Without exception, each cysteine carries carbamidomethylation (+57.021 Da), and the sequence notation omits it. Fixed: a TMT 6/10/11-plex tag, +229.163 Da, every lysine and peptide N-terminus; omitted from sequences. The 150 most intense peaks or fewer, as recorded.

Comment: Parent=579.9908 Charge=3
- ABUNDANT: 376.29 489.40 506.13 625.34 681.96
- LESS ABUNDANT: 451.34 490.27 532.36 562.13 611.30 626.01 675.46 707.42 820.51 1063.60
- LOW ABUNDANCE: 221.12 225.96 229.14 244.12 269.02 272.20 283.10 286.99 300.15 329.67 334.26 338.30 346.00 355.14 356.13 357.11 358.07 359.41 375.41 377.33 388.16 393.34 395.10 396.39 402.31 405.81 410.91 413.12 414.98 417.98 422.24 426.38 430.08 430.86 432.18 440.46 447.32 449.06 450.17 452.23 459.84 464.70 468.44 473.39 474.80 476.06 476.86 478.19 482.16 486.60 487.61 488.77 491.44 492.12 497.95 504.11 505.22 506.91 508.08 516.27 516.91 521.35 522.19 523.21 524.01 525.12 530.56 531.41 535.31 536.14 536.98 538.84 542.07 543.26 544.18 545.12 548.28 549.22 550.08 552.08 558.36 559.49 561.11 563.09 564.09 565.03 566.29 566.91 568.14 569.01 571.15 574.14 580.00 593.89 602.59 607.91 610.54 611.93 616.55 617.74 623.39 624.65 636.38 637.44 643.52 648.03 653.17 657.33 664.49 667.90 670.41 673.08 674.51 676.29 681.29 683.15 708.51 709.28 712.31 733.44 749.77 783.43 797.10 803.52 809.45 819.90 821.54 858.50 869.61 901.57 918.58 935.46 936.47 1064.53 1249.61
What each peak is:
- 338.30: y3^2
- 376.29: y1
- 377.33: y1 M+1
- 393.34: b1
- 410.91: b5^2
- 468.44: b6^2
- 489.40: y2
- 490.27: y2 M+1
- 522.19: b2
- 523.21: b2 M+1
- 532.36: b7^2
- 625.34: b8^2
- 675.46: y3
- 676.29: y3 M+1
- 681.96: b9^2
- 707.42: b4
- 708.51: b4 M+1
- 803.52: y4
- 820.51: b5
- 821.54: b5 M+1
- 918.58: y5
- 935.46: b6
- 936.47: b6 M+1
- 1063.60: b7
- 1064.53: b7 M+1
Likeliest peptide: YENAIDQWLK (prob. 0.99)
Mods: only the fixed ones; Precursor mass error: +0.1 ppm; Cleavages seen: 8 of 9; Organism: Homo sapiens; Neutral mass: 1736.951 Da; Order not shown by the fragments: N3-A4

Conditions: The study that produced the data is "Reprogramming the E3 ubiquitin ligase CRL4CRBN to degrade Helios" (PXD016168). organism=Homo sapiens. The sample: run type: fraction series; strain: Jurkat; material: cells; health: T-cell acute lymphoblastic leukemia cell line; time: 4 hours; tmt channels: vehicle (DMSO) x3, ALV1 1 µM, ALV2 1 µM; fraction: 13. Cleavage enzyme: trypsin. The measurements used Orbitrap Fusion Lumos as the mass spectrometer and CID for fragmentation. The fragment scans are low resolution (about ±0.5 m/z).